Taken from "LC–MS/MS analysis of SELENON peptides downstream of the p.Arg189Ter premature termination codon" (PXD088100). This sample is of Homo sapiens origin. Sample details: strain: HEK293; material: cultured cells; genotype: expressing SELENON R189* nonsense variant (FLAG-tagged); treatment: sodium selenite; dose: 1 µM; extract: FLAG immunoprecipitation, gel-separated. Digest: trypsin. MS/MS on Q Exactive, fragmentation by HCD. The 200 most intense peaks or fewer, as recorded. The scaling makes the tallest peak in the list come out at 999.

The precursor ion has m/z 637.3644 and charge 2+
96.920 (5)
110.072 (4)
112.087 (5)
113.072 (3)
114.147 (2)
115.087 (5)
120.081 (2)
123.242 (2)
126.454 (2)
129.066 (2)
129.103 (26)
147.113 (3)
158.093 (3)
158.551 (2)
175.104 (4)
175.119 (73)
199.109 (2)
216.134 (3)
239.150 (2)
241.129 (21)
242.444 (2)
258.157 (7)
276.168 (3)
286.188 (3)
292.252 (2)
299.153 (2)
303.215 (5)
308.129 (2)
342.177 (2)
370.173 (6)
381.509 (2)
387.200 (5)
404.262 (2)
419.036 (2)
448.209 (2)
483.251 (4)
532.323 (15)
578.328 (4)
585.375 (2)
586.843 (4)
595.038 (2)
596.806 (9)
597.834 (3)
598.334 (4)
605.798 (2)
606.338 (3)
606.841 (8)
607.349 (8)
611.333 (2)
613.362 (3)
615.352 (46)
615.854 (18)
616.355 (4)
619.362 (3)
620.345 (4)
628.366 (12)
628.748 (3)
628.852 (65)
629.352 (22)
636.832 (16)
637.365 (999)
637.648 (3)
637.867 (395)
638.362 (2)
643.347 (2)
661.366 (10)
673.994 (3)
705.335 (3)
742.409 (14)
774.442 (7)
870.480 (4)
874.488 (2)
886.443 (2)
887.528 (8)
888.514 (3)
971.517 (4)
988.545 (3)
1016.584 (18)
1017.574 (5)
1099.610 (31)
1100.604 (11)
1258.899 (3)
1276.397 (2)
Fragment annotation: 175.12 (y1), 303.22 (y2), 404.26 (y3), 532.32 (y4), 661.37 (y5), 774.44 (y6), 887.53 (y7), 1016.58 (y8), 586.84 (y9^2), 258.16 (b2), 387.20 (b3), 613.36 (b5), 742.41 (b6), 870.48 (b7), 971.52 (b8), 1099.61 (b9), 158.09 (y1-17), 286.19 (y2-17), 643.35 (y5-18), 578.33 (y9-17^2), 241.13 (b2-17), 370.17 (b3-17), 483.25 (b4-17), 585.38 (a5), 628.37 (p-18^2), 628.85 (p-17^2), 637.37 (p^2), 112.09 (imm(R-17)), 629.35 (p-17^2 M+1), 637.87 (p^2 M+1)
Possible sequences:
- TRELIEQTKR (99%)
Molecular formula: C53H96N18O18; Error: -0.6 ppm; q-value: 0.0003; From protein: Thimet oligopeptidase (THOP1, P52888); Location: 37-46; Organism: Homo sapiens; Order not shown by the fragments: none